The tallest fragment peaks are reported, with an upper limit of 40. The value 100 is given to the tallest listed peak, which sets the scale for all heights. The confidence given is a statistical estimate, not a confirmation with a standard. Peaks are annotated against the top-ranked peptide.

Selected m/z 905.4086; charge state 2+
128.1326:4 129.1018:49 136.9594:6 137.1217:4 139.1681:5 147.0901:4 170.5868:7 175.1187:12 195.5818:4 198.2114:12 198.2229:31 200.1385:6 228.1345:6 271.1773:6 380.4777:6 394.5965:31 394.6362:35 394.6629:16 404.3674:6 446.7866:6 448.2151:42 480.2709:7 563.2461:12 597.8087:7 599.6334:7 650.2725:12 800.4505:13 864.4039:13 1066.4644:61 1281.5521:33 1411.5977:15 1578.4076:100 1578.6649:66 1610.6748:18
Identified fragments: y1 175.12 | b2 200.14 | b3 271.18 | y4 448.22 | y5 563.25 | y6 650.27 | y8 864.40 | y10 1066.46 | y12 1281.55 | y15 1610.67
Ranking:
* AKAEESQSDTLSDASDR, probability 99%
PTMs: none
Calculated monoisotopic mass: 1808.8024 Da
Error: +0.1 ppm
Matched intensity: 33%
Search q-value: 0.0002
Species: Schistosoma mansoni
Precursor neutral mass: 1808.803 Da
Order taken from the database: A1-K2, S6-Q7, S8-D9, T10-L11, A14-D16

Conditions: Species sampled: Schistosoma mansoni. Sample details: material: esophageal fragment of adult worm; time: adult, 45 days after mouse infection. The protease used was trypsin. Which instrument? Q Exactive HF.